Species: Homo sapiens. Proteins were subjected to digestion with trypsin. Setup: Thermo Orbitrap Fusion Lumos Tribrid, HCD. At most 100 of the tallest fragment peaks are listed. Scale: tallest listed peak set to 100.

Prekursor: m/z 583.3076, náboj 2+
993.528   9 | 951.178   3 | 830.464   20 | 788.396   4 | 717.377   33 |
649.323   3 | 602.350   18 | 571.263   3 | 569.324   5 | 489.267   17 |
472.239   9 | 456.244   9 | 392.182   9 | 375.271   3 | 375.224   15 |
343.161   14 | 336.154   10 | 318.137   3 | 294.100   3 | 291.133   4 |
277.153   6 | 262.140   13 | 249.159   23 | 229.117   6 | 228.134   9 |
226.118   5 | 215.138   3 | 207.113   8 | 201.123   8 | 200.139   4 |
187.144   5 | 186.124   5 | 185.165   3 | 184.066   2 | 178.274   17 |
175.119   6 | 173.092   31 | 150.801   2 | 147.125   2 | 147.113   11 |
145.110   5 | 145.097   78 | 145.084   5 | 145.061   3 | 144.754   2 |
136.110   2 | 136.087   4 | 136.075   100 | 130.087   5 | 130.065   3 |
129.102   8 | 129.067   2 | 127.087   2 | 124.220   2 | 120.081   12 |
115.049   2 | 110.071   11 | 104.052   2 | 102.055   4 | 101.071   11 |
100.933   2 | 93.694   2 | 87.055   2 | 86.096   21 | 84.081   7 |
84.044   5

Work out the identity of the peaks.
m/z 147.11: y1
m/z 262.14: y2
m/z 375.22: y3
m/z 489.27: y4
m/z 602.35: y5
m/z 717.38: y6
m/z 830.46: y7
m/z 993.53: y8
m/z 173.09: b2
m/z 336.15: b3
m/z 129.10: y1-H2O
m/z 130.09: y1-NH3
m/z 472.24: y4-NH3
m/z 145.10: a2
m/z 200.14: internal-LN-CO
m/z 201.12: internal-LD-CO
m/z 228.13: internal-LN
m/z 229.12: internal-LD
m/z 249.16: internal-YL-CO
m/z 277.15: internal-YL
m/z 343.16: internal-DLN
m/z 392.18: internal-YLD
m/z 456.24: internal-LDLN
m/z 84.08: immonium K-NH3
m/z 86.10: immonium L/I
m/z 87.06: immonium N
m/z 136.08: immonium Y

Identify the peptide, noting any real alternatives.
TAYLDLNLDK
Conf.: secure